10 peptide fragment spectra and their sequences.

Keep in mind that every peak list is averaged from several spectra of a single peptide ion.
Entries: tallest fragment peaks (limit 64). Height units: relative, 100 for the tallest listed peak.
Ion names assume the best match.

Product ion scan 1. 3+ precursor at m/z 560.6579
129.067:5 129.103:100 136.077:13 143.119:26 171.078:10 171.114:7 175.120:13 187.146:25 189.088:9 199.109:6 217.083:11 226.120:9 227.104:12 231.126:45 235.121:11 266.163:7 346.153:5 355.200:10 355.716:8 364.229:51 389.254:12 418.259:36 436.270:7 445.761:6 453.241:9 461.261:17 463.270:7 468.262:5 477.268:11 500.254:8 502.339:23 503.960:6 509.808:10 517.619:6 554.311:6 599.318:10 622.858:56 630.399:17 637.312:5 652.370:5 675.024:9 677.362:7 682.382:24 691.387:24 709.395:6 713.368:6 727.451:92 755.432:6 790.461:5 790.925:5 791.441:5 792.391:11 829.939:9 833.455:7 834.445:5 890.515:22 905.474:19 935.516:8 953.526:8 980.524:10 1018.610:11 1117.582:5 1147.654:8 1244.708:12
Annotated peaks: [(175.12, "y1"), (389.25, "y3"), (502.34, "y4"), (630.40, "y5"), (727.45, "y6"), (364.23, "y6++"), (890.52, "y7"), (445.76, "y7++"), (1018.61, "y8"), (509.81, "y8++"), (1147.65, "y9"), (1244.71, "y10"), (622.86, "y10++"), (691.39, "y11++"), (461.26, "y11+++"), (755.43, "y12++"), (503.96, "y12+++"), (171.11, "b2"), (436.27, "b4"), (790.46, "b7"), (953.53, "b8"), (477.27, "b8++"), (355.72, "y6-NH3++"), (682.38, "y11-H2O++"), (418.26, "b4-H2O"), (935.52, "b8-H2O"), (468.26, "b8-H2O++"), (143.12, "a2"), (199.11, "int. PE-CO"), (226.12, "int. PQ"), (227.10, "int. PE"), (235.12, "int. HP"), (266.16, "int. KH"), (355.20, "int. PEK"), (136.08, "Imm-Y")]
Candidate: AVKHPEKYPQLTIR (prob. 99%)

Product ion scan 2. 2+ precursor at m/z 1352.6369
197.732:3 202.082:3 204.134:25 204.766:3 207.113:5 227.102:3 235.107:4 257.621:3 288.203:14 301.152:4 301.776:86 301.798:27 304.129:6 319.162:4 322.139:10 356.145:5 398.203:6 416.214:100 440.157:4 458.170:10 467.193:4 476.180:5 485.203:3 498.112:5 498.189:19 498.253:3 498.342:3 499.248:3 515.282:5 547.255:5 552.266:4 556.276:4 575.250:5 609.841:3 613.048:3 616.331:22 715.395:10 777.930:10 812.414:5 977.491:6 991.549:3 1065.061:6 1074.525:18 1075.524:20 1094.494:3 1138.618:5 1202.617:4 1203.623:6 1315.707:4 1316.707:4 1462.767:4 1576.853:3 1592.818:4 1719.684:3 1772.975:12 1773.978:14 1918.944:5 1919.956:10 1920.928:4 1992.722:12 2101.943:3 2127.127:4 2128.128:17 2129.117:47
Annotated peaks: [(204.13, "y2"), (319.16, "y3"), (416.21, "y4"), (515.28, "y5"), (616.33, "y6"), (715.40, "y7"), (991.55, "y9"), (1138.62, "y10"), (1592.82, "y14"), (1918.94, "y17"), (235.11, "b2"), (322.14, "b3"), (485.20, "b4"), (301.15, "y3-H2O"), (398.20, "y4-H2O"), (498.25, "y5-NH3"), (304.13, "b3-H2O"), (467.19, "b4-H2O"), (207.11, "a2"), (1919.96, "y17 isotope"), (1920.93, "y17 2nd isotope")]
Candidate: AYSYVN[Deamidated]SPDNPDLEFYLVTVPDGK (prob. 90%); or AYSYVNSPDN[Deamidated]PDLEFYLVTVPDGK (prob. 10%)
The doubt is over which residue is modified.

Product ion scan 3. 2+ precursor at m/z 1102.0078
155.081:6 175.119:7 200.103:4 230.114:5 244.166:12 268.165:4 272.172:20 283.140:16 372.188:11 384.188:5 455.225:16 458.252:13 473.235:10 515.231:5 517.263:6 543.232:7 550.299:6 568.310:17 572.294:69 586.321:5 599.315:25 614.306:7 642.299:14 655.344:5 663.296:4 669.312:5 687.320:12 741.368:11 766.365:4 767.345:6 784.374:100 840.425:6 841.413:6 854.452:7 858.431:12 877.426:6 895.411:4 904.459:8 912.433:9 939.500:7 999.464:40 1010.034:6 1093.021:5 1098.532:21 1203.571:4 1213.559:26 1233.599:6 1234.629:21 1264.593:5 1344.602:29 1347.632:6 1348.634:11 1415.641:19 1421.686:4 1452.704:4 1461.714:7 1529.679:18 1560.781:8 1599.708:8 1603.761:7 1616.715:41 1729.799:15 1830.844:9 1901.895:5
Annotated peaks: [(175.12, "y1"), (272.17, "y2"), (458.25, "y3"), (572.29, "y4"), (687.32, "y5"), (784.37, "y6"), (912.43, "y7"), (999.46, "y8"), (1098.53, "y9"), (1213.56, "y10"), (1344.60, "y11"), (1415.64, "y12"), (372.19, "b4"), (473.24, "b5"), (586.32, "b6"), (767.35, "y6-NH3"), (895.41, "y7-NH3"), (155.08, "b2-H2O"), (283.14, "b3-H2O"), (455.23, "b5-H2O"), (568.31, "b6-H2O"), (655.34, "b7-H2O"), (841.41, "b9-H2O"), (200.10, "int. QA"), (230.11, "int. TQ")]
Candidate: ATQATLSN[Deamidated]AMDVSQPN[Deamidated]NWPR (prob. 85%); or ATQATLSN[Deamidated]AMDVSQPNN[Deamidated]WPR (prob. 15%)
The doubt is over which residue is modified.

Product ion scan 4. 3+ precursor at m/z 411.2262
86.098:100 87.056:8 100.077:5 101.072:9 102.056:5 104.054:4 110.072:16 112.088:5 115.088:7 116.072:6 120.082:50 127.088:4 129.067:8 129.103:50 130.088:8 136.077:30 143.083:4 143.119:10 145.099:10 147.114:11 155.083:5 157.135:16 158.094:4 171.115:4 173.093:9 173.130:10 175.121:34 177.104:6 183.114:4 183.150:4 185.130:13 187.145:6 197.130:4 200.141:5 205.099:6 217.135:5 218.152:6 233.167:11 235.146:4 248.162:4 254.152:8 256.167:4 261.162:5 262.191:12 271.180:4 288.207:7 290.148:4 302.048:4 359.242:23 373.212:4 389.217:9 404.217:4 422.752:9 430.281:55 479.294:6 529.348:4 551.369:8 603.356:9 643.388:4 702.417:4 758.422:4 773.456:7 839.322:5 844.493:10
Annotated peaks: [(175.12, "y1"), (288.21, "y2"), (359.24, "y3"), (430.28, "y4"), (529.35, "y5"), (643.39, "y6"), (758.42, "y7"), (173.09, "b2"), (373.21, "b4"), (158.09, "y1-NH3"), (271.18, "y2-NH3"), (155.08, "b2-H2O"), (254.15, "b3-H2O"), (145.10, "a2"), (256.17, "int. AAL"), (86.10, "Imm-L/I"), (87.06, "Imm-N"), (112.09, "Imm-R-NH3")]
Candidate: ATVTTDNVAALR (prob. 99%)

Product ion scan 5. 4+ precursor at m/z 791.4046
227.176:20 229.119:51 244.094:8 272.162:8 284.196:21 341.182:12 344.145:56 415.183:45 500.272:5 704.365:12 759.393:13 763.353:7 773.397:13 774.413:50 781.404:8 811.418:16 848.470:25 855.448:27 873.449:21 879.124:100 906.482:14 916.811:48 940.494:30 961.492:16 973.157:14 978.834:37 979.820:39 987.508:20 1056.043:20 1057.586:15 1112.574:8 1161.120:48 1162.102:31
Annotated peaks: [(848.47, "y14++"), (987.51, "y16++"), (1056.04, "y17++"), (704.37, "y17+++"), (1112.57, "y18++"), (1161.12, "y19++"), (774.41, "y19+++"), (855.45, "y21+++"), (879.12, "y22+++"), (916.81, "y23+++"), (940.49, "y24+++"), (978.83, "y25+++"), (229.12, "b2"), (344.15, "b3"), (415.18, "b4"), (244.09, "int. NE")]
Candidate: DLDAIANEPLHYDWEALRESIKTHGLR (prob. 90%)

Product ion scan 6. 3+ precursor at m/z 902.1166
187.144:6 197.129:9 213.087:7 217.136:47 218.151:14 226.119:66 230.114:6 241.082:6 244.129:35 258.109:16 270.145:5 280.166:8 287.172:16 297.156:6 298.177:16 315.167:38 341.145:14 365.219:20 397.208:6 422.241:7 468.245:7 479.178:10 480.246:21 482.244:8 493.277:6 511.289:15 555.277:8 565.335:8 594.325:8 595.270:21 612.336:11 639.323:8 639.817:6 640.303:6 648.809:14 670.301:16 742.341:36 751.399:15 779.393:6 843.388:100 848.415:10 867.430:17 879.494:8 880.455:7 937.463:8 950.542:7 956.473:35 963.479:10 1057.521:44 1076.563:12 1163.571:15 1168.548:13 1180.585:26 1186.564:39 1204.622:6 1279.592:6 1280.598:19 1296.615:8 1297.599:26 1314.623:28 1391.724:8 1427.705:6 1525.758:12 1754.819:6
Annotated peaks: [(218.15, "y2"), (365.22, "y3"), (480.25, "y4"), (595.27, "y5"), (742.34, "y6"), (843.39, "y7"), (956.47, "y8"), (1057.52, "y9"), (1186.56, "y10"), (1314.62, "y11"), (1427.71, "y12"), (1754.82, "y15"), (244.13, "b3"), (315.17, "b4"), (511.29, "b6"), (612.34, "b7"), (879.49, "b10"), (1180.59, "b13"), (1168.55, "y10-H2O"), (1296.62, "y11-H2O"), (1297.60, "y11-NH3"), (648.81, "y11-H2O++"), (226.12, "b3-H2O"), (297.16, "b4-H2O"), (493.28, "b6-H2O"), (594.33, "b7-H2O"), (287.17, "a4"), (197.13, "int. PV"), (213.09, "int. DP"), (230.11, "int. QE-CO"), (258.11, "int. QE"), (280.17, "int. PVT-H2O"), (298.18, "int. PVT"), (397.21, "int. PLAD"), (468.25, "int. PIQE"), (479.18, "int. TFDD"), (565.34, "int. PVTGPL")]
Candidate: ATAAPVTGPLADDPIQETITFDDFAK (prob. 99%)

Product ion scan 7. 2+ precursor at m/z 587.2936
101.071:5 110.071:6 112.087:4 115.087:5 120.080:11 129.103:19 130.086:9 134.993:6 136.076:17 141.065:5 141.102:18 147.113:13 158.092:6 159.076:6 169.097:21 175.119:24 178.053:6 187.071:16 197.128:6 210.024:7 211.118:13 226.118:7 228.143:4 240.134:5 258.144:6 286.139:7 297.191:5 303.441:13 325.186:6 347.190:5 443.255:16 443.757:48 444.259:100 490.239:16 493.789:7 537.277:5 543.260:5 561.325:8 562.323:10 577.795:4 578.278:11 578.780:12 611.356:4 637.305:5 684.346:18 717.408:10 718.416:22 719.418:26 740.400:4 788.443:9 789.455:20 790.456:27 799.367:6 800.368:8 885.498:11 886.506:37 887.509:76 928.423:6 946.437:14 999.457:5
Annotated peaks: [(175.12, "y1"), (537.28, "y4"), (684.35, "y5"), (799.37, "y6"), (946.44, "y7"), (228.14, "b2"), (490.24, "b4"), (637.31, "b5"), (800.37, "b6"), (928.42, "b7"), (999.46, "b8"), (158.09, "y1-NH3"), (543.26, "y8-NH3++"), (211.12, "b2-NH3"), (578.28, "prec-H2O++"), (578.78, "prec-NH3++"), (101.07, "Imm-Q"), (112.09, "Imm-R-NH3"), (120.08, "Imm-F"), (136.08, "Imm-Y")]
Candidate: ARFDFYQAR (prob. 99%)

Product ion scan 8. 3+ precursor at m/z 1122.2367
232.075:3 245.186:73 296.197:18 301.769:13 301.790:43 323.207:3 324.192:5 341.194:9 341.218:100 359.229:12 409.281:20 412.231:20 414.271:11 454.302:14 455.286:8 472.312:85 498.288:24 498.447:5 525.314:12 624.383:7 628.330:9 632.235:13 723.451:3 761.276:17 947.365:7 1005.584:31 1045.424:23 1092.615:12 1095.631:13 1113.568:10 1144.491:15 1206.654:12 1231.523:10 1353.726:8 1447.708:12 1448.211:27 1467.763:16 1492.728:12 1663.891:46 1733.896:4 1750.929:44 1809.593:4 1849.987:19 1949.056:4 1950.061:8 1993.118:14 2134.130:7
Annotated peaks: [(341.19, "y3"), (412.23, "y4"), (525.31, "y5"), (624.38, "y6"), (723.45, "y7"), (1005.58, "y10"), (1092.62, "y11"), (1206.65, "y12"), (1353.73, "y13"), (1467.76, "y14"), (1663.89, "y16"), (1750.93, "y17"), (1849.99, "y18"), (1949.06, "y19"), (2134.13, "y21"), (1447.71, "y28++"), (1733.90, "y17-NH3"), (341.22, "int. VIAG"), (1448.21, "y28++ isotope"), (1950.06, "y19 isotope")]
Candidate: ASIAKAC[Carbamidomethyl]EEAAEGQVVSPVNFNSPGQVVIAGHK (prob. 99%)

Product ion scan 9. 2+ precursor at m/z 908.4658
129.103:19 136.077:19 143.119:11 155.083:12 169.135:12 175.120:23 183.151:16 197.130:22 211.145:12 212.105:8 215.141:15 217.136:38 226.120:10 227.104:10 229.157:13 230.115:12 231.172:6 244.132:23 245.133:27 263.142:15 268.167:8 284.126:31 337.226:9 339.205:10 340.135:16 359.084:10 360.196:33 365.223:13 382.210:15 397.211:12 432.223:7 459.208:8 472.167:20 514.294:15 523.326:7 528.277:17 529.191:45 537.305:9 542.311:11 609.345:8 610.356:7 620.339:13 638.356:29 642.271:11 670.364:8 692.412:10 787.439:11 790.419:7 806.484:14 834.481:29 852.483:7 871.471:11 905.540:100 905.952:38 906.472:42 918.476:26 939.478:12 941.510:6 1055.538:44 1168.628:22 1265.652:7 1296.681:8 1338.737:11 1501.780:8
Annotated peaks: [(175.12, "y1"), (432.22, "y3"), (787.44, "y6"), (918.48, "y7"), (1055.54, "y8"), (528.28, "y8++"), (1168.63, "y9"), (1338.74, "y11")]
Candidate: C[Carbamidomethyl]GFLGLLHMEIIQER (prob. 90%)

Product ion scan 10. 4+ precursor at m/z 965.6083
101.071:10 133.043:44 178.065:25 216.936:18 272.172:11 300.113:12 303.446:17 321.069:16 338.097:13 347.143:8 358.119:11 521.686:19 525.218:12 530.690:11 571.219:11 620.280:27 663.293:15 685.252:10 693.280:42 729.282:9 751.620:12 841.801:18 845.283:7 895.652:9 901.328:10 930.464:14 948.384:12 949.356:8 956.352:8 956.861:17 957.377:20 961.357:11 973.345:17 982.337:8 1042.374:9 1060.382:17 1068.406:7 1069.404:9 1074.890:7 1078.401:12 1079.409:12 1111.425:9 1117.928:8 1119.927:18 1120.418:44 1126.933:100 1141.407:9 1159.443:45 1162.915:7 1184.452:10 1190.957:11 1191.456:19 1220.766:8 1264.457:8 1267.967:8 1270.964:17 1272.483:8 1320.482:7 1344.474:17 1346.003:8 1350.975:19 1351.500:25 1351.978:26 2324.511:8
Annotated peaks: [(272.17, "y2"), (729.28, "y5"), (1078.40, "y16++"), (1126.93, "y17++"), (751.62, "y17+++"), (1190.96, "y18++"), (1270.96, "y19++"), (1350.98, "y20++"), (300.11, "b2"), (525.22, "b4"), (685.25, "b5"), (845.28, "b6"), (973.35, "b7"), (1060.38, "b8"), (530.69, "b8++"), (1159.44, "b9"), (1141.41, "b17++"), (1320.48, "b20++"), (1069.40, "y16-H2O++"), (1117.93, "y17-H2O++"), (1042.37, "b8-H2O"), (521.69, "b8-H2O++"), (571.22, "b9-H2O++"), (961.36, "prec-NH3++++"), (321.07, "int. C[Carbamidomethyl]C[Carbamidomethyl]"), (347.14, "int. SVC[Carbamidomethyl]"), (101.07, "Imm-Q"), (133.04, "Imm-C(cam)"), (1191.46, "y18++ isotope")]
Candidate: C[Pyro-carbamidomethyl]RPQC[Carbamidomethyl]C[Carbamidomethyl]QSVC[Carbamidomethyl]C[Carbamidomethyl]QPTC[Carbamidomethyl]C[Carbamidomethyl]RPTC[Carbamidomethyl]C[Carbamidomethyl]ETTC[Carbamidomethyl]C[Carbamidomethyl]HPR (prob. 99%)

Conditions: Organism(s): Escherichia coli. Ions fragmented via HCD.